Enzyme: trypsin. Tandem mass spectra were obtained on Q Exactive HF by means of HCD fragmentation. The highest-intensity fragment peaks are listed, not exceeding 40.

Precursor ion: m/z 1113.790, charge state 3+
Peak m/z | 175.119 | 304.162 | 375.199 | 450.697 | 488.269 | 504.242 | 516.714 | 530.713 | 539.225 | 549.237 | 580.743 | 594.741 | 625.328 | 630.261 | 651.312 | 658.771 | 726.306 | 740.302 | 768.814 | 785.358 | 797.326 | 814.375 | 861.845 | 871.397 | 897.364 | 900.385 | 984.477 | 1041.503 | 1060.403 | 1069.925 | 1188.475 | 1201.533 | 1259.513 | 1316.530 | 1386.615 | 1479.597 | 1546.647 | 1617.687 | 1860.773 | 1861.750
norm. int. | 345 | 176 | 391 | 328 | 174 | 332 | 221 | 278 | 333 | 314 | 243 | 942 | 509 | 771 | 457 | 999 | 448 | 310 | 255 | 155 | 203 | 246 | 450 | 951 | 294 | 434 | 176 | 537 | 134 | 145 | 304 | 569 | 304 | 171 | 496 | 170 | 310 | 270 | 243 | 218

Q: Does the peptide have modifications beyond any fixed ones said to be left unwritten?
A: Yes, as follows: a TMT 6/10/11-plex tag on the N-terminus, carbamidomethylation on C6, carbamidomethylation on C8, carbamidomethylation on C17 and carbamidomethylation on C20.

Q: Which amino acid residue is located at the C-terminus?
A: The residue is arginine (R).

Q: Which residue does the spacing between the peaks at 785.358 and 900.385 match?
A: It works out to 115.027, which fits aspartate (D) (residue mass 115.027).

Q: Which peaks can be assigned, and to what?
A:
175.119: y1 +R
304.162: y2 +E
375.199: y3 +A
504.242: y4 +E
651.312: y5 +F
814.375: y6 +Y
871.397: y7 +G
984.477: y8 +L
1041.503: y9 +G
1201.533: y10 +C[+57.0215]
1386.615: y12 +GQ
1546.647: y13 +C[+57.0215]
1617.687: y14 +A
1860.773: y17 +GGE
488.269: b4
625.328: b5 +H
785.358: b6 +C[+57.0215]
900.385: b7 +D
450.697: b7++
530.713: b8++ +C[+57.0215]
1188.475: b9 +Q
594.741: b9++
1259.513: b10 +A
630.261: b10++
1316.530: b11 +G
658.771: b11++
1479.597: b12 +Y
740.302: b12++
768.814: b13++ +G
797.326: b14++ +G
861.845: b15++ +E
897.364: b16++ +A
1069.925: b19++ +C[+57.0215]GQ

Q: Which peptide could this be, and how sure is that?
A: [+229.1629]-GGSGHC[+57.0215]DC[+57.0215]QAGYGGEAC[+57.0215]GQC[+57.0215]GLGYFEAER - 99%